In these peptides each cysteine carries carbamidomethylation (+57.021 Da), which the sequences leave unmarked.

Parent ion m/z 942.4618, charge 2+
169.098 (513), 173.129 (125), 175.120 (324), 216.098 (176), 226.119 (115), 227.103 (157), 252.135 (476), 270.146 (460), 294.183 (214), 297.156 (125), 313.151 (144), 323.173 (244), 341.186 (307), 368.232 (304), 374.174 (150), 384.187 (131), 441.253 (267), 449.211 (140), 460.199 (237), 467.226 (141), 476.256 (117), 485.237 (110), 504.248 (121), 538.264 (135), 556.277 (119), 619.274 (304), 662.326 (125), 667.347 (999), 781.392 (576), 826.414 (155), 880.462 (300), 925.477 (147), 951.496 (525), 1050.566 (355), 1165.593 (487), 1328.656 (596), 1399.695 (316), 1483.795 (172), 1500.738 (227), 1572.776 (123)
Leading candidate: SGAPATAYDVAVNPEFFK [confident]
Elemental formula: C87H126N20O27
Calculated mass: 1882.9101 Da
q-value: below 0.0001
Organism: Bombyx mori
Precursor neutral mass: 1882.909 Da
Marked peaks: {"294.183": "y2", "441.253": "y3", "667.347": "y5", "781.392": "y6", "880.462": "y7", "951.496": "y8", "1050.566": "y9", "1165.593": "y10", "1328.656": "y11", "1399.695": "y12", "1500.738": "y13", "216.098": "b3", "313.151": "b4", "384.187": "b5", "485.237": "b6", "556.277": "b7", "826.414": "y15-NH3²⁺", "467.226": "b6-H2O", "538.264": "b7-H2O", "169.098": "int. AP", "226.119": "int. GAP", "227.103": "int. PE", "252.135": "int. PAT-H2O", "270.146": "int. PAT", "297.156": "int. GAPA", "341.186": "int. APAT", "374.174": "int. PEF", "504.248": "int. PATAY", "619.274": "int. PATAYD"}

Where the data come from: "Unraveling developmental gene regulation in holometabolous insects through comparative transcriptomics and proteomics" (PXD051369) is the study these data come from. The analysed material came from Bombyx mori. Conditions of this sample: material: whole animal; time: pupa, day 3 post-pupation; stage: pupa. The proteins were cleaved with trypsin. Measured on Orbitrap Exploris 480 (HCD).